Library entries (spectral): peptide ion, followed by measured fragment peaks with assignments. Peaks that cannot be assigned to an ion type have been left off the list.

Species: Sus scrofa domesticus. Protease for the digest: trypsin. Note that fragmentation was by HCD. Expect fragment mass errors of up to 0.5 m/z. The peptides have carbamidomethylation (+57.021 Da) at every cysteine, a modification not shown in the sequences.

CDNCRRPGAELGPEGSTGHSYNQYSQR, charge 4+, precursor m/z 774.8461
1) 175.10 806 [y1]
2) 390.25 804 [y3]
3) 553.19 1054 [y4]
4) 591.99 1580 [y9²⁺]
5) 608.84 816 [b10²⁺]
6) 681.31 893 [y5]
7) 684.89 1712 [b19³⁺ or b12-H2O²⁺]
8) 693.80 1794 [b12²⁺]
9) 713.68 1721 [y20³⁺ or b20³⁺]
10) 770.74 9999 [p-H2O⁴⁺]
11) 795.35 1863 [y6]
12) 806.30 1353 [b22³⁺]
13) 807.15 2311 [b14²⁺]
14) 835.48 993 [b15²⁺]
15) 879.14 727 [b16²⁺]
16) 929.61 1262 [b17²⁺]
17) 957.90 3370 [b18²⁺]
18) 958.53 7647 [y7]
19) 1026.78 697 [b19²⁺]
20) 1027.44 606 [y8-H2O]
21) 1045.48 4464 [y8]
22) 1046.47 2257 [y8 M+1]
Probability correct: 0.99

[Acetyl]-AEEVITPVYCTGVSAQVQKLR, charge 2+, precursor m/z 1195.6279
1) 243.23 3591 [b2]
2) 344.04 793 [a3]
3) 372.07 9958 [b3]
4) 373.10 1183 [b3 M+1]
5) 416.20 1249 [y3]
6) 443.36 899 [a4]
7) 471.09 9999 [b4]
8) 472.25 2108 [b4 M+1]
9) 584.23 2748 [b5]
10) 643.49 1397 [y5]
11) 673.95 1657 [y12²⁺]
12) 755.63 1715 [y13²⁺]
13) 771.36 1236 [y6]
14) 842.54 993 [y7]
15) 853.72 5635 [y15²⁺]
16) 863.26 1833 [b8-H2O]
17) 929.44 883 [y8]
18) 1085.83 1230 [y10]
19) 1346.81 3539 [y12]
Probability correct: 0.99

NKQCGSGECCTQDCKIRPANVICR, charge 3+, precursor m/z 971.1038
1) 175.17 907 [y1]
2) 226.06 2082 [b2-NH3]
3) 243.19 2505 [b2]
4) 353.32 1313 [b3-H2O]
5) 354.19 1770 [b3-NH3]
6) 371.22 3008 [b3]
7) 693.87 3110 [y11²⁺]
8) 704.44 696 [a7]
9) 815.39 1078 [y13²⁺]
10) 829.54 935 [y7]
11) 933.34 3266 [y23³⁺]
12) 946.09 1740 [y15²⁺]
13) 965.47 9009 [p-H2O³⁺]
14) 1026.03 4281 [y16²⁺]
15) 1090.55 1106 [y17²⁺ or b18²⁺]
16) 1119.07 3263 [y18²⁺]
17) 1162.76 1600 [y19²⁺]
18) 1191.19 7353 [y20²⁺]
19) 1271.07 9999 [y21²⁺]
20) 1335.25 3941 [y22²⁺]
21) 1386.77 829 [y11]
Probability correct: 0.99

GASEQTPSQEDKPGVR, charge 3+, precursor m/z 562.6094
1) 129.16 5366 [b2]
2) 216.17 2672 [b3]
3) 345.14 1605 [b4]
4) 428.21 3607 [y4]
5) 448.31 2301 [y12³⁺]
6) 465.13 1843 [y8²⁺]
7) 491.19 1822 [y13³⁺]
8) 508.60 4217 [y9²⁺ or b10²⁺]
9) 538.51 1854 [y5-H2O]
10) 607.53 9999 [y11²⁺]
11) 654.38 2428 [b7-NH3 or y6-NH3]
12) 671.59 5821 [y6 or y12²⁺]
13) 736.09 2650 [y13²⁺]
14) 1112.56 2284 [y10]
Probability correct: 0.99

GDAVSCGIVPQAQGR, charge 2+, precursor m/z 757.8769
1) 175.04 966 [y1]
2) 216.18 4783 [a3]
3) 244.09 7955 [b3]
4) 343.17 3308 [b4]
5) 412.14 1229 [b5-H2O]
6) 629.31 1979 [b7-H2O]
7) 656.33 9999 [y6]
8) 748.76 1027 [p-H2O²⁺]
9) 755.44 3660 [y7]
10) 925.48 2197 [y9]
11) 926.62 912 [y9 M+1]
12) 1085.53 2370 [y10]
13) 1172.61 5593 [y11]
14) 1173.57 1921 [y11 M+1]
Probability correct: 0.99

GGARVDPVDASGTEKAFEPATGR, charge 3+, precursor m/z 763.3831
1) 175.09 1522 [y1]
2) 434.25 1530 [b9²⁺]
3) 441.20 1238 [b5]
4) 488.97 2174 [y9²⁺]
5) 501.26 7348 [y5]
6) 502.29 1443 [y5 M+1]
7) 541.64 1372 [b12²⁺]
8) 556.23 5732 [b6]
9) 557.30 1790 [b6 M+1]
10) 603.79 1780 [y11²⁺]
11) 630.29 3871 [y6]
12) 711.33 2714 [y14²⁺]
13) 777.37 4916 [y7]
14) 778.46 2184 [y7 M+1]
15) 848.43 9999 [y8]
16) 849.54 2193 [y8 M+1]
17) 867.19 6541 [y17²⁺]
18) 894.34 2106 [b18²⁺]
19) 938.48 2113 [b10]
20) 976.47 2988 [y9]
21) 977.63 1472 [y9 M+1]
22) 1025.54 1583 [b11]
23) 1082.46 1440 [b12]
24) 1105.64 1297 [y10]
25) 1312.60 3413 [b14]
Probability correct: 0.99